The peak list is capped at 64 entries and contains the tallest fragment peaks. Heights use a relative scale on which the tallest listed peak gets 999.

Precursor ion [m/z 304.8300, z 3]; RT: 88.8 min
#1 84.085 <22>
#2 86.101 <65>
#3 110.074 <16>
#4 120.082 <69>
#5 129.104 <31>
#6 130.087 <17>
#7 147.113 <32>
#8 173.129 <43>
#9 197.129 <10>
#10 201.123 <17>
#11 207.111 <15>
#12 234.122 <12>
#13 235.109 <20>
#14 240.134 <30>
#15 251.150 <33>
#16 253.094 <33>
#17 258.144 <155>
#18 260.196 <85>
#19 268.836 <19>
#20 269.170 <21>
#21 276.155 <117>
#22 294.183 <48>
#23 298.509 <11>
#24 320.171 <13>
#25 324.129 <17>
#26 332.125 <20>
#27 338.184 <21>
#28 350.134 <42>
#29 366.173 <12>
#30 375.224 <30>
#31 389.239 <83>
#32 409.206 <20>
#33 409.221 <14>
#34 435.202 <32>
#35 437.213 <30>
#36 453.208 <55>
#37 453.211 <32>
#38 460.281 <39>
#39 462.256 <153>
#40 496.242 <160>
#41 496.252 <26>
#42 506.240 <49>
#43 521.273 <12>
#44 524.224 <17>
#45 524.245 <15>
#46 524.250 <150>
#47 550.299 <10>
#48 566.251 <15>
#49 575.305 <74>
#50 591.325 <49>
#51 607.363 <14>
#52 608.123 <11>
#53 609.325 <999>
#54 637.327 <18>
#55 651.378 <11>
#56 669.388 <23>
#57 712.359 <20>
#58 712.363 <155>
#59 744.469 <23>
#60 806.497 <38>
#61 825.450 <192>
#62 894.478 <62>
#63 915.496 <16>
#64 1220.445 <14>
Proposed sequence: SLHDAIEK
ID confidence: confident
Elemental formula: C39H65N11O14
Precursor mass error: -3.4 ppm
Explained intensity: 34%
Bond coverage: 7 of 7
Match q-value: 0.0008
Order not fixed by the main ion series: none
Ions assigned:
* 110.074 = immonium H
* 129.104 = y1-18
* 130.087 = y1-17
* 147.113 = y1
* 173.129 = a2
* 201.123 = b2
* 258.144 = y2-18
* 276.155 = y2
* 320.171 = b3-18
* 324.129 = int(HDA)
* 338.184 = b3
* 389.239 = y3
* 435.202 = b4-18
* 437.213 = int(LHDA)
* 453.208 = b4
* 460.281 = y4
* 496.252 = a5
* 506.240 = b5-18
* 524.245 = b5
* 575.305 = y5
* 637.327 = b6
* 712.363 = y6
* 825.450 = y7

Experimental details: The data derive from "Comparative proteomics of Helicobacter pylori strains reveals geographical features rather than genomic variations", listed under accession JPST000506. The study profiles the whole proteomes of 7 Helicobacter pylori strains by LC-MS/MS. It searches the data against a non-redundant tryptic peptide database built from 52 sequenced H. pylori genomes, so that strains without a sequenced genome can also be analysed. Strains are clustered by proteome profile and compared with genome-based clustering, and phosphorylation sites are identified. Enzyme used for proteolysis: trypsin.